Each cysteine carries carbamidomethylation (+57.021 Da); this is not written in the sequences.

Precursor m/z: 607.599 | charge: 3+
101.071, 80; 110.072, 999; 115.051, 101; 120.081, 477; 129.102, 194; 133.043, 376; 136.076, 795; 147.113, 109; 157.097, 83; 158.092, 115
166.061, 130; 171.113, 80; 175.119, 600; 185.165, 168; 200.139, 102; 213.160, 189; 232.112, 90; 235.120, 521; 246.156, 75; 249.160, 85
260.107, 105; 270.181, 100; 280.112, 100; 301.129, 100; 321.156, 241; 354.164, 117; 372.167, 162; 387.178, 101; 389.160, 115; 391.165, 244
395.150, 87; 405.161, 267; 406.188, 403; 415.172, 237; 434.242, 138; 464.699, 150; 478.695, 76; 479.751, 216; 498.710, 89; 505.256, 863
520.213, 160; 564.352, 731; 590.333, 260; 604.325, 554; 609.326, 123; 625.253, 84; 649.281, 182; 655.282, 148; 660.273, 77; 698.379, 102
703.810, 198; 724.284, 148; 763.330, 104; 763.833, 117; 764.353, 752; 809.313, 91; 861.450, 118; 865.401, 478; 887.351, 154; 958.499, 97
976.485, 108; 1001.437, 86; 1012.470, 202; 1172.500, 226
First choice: [+43.0058]-AYHPHCFTCVVCAR
ID confidence: very strong
Next best: none close
Intensity explained: 67% | Taxon: Homo sapiens
Fragment matches:
101.071, 80 "?"; 110.072, 999 "imm(H)"; 115.051, 101 "b1+"; 120.081, 477 "imm(F)"; 129.102, 194 "?"; 133.043, 376 "imm(C(cam))"; 136.076, 795 "imm(Y)"; 147.113, 109 "?"; 157.097, 83 "?"; 158.092, 115 "y1-NH3+"
166.061, 130 "?"; 171.113, 80 "?"; 175.119, 600 "y1+"; 185.165, 168 "?"; 200.139, 102 "?"; 213.160, 189 "?"; 232.112, 90 "int CV-CO"; 235.120, 521 "int HP"; 246.156, 75 "y2+"; 249.160, 85 "?"
260.107, 105 "int CV"; 270.181, 100 "?"; 280.112, 100 "?"; 301.129, 100 "int YH"; 321.156, 241 "?"; 354.164, 117 "?"; 372.167, 162 "?"; 387.178, 101 "a3+"; 389.160, 115 "y3-NH3+"; 391.165, 244 "?"
395.150, 87 "int PHC"; 405.161, 267 "b6++"; 406.188, 403 "y3+"; 415.172, 237 "b3+"; 434.242, 138 "?"; 464.699, 150 "?"; 478.695, 76 "b7++"; 479.751, 216 "?"; 498.710, 89 "?"; 505.256, 863 "y4+"
520.213, 160 "b8-H2O++"; 564.352, 731 "?"; 590.333, 260 "?"; 604.325, 554 "y5+"; 609.326, 123 "?"; 625.253, 84 "?"; 649.281, 182 "b5+"; 655.282, 148 "y10++"; 660.273, 77 "?"; 698.379, 102 "?"
703.810, 198 "y11++"; 724.284, 148 "?"; 763.330, 104 "y12-H2O++"; 763.833, 117 "y12-NH3++"; 764.353, 752 "y6+"; 809.313, 91 "b6+"; 861.450, 118 "?"; 865.401, 478 "y7+"; 887.351, 154 "?"; 958.499, 97 "?"
976.485, 108 "?"; 1001.437, 86 "?"; 1012.470, 202 "y8+"; 1172.500, 226 "y9+"

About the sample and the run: The sample originates from Homo sapiens. Experimental condition: material: cell line; strain: KURAMOCHI. Protease used: trypsin. Note that fragmentation was by HCD.